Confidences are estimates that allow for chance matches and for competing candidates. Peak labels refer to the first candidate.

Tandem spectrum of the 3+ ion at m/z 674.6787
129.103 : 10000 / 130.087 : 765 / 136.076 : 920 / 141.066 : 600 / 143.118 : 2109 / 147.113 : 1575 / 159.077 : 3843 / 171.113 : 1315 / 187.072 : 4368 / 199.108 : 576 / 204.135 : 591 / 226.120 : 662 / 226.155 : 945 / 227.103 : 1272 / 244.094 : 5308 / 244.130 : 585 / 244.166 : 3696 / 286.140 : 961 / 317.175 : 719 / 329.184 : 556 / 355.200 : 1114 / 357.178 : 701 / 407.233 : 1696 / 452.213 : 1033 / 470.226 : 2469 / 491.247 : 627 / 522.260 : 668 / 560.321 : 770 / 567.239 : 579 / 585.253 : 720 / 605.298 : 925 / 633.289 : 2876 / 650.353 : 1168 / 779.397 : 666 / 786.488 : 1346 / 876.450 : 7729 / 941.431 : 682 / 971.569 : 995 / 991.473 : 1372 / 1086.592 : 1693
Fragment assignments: 147.113: y1 | 204.135: y2 | 491.247: y5 | 129.103: y1-H2O | 130.087: y1-NH3
Rank 1: KVSWSSDKQDIASVDATGK (60%); or anything else (40%)
Observed mass: 2021.014 Da
Probable co-eluting peptide: DAGLDPEKDYPK, charge 2, m/z 674.33; its peaks: 187.072: b2 | 244.094: b3 | 244.166: y2 | 357.178: b4 | 650.353: y5 | 779.397: y6 | 876.450: y7 | 991.473: y8

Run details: Sample conditions: material: cell pellet. Digestion of the proteins employed trypsin. Note that the instrument was Q Exactive.